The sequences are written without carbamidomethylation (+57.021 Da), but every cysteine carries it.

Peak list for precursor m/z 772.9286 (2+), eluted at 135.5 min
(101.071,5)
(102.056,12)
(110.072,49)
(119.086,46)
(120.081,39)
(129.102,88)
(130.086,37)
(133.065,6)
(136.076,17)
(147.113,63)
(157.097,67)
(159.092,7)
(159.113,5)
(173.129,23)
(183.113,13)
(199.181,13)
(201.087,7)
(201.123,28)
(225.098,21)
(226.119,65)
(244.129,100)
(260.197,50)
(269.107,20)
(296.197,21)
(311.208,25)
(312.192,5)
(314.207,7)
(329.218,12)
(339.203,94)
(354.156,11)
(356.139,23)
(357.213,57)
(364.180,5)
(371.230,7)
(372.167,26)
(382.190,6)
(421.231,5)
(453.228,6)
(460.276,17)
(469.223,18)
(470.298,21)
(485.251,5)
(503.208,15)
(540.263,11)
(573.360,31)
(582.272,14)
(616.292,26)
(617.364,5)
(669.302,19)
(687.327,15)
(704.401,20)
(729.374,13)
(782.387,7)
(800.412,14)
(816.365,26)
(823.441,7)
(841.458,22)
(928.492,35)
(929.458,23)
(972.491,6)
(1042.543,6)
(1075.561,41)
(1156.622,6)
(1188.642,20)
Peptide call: (+43.01)-LSLIFSHMLAELK
P(correct): 0.70
Other candidates: (+43.01)-LSLIFSHMLAEIK 0.30
Mass alone cannot separate the I and L versions.
Precursor neutral mass: 1543.843 Da
Marked peaks, taking the likeliest candidate:
| m/z | ion |
|---|---|
| 102.06 | E immonium |
| 110.07 | H immonium |
| 120.08 | F immonium |
| 129.10 | a1 |
| 130.09 | y1-NH3 |
| 147.11 | y1 |
| 157.10 | b1 |
| 173.13 | int. SL-CO |
| 183.11 | int. SL-H2O |
| 201.09 | int. AE |
| 201.12 | int. SL |
| 225.10 | int. SH |
| 226.12 | b2-H2O |
| 244.13 | b2 |
| 260.20 | y2 |
| 269.11 | int. HM |
| 296.20 | int. SLI-H2O |
| 314.21 | int. SLI |
| 329.22 | a3 |
| 339.20 | b3-H2O |
| 354.16 | int. FSH-H2O |
| 356.14 | int. SHM |
| 357.21 | b3 |
| 371.23 | y3-H2O |
| 372.17 | int. FSH |
| 382.19 | int. HML |
| 421.23 | b7^2+ |
| 453.23 | int. HMLA |
| 460.28 | y4 |
| 469.22 | int. SHML |
| 470.30 | b4 |
| 485.25 | int. IFSH |
| 503.21 | int. FSHM |
| 573.36 | y5 |
| 617.36 | b5 |
| 704.40 | b6 |
| 823.44 | b7-H2O |
| 841.46 | b7 |
| 928.49 | y8 |
| 972.49 | b8 |
| 1075.56 | y9 |
| 1156.62 | b10 |
| 1188.64 | y10 |

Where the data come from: The sample originates from Homo sapiens. Ni-NTA purification of 6His-SUMO2(T90K) conjugates from HEK293 cell lysates, Lys-C (optionally Glu-C) digestion, anti-diGly-lysine peptide immunoprecipitation, LC-MS/MS on Q Exactive. The technique used to fragment the peptides was HCD.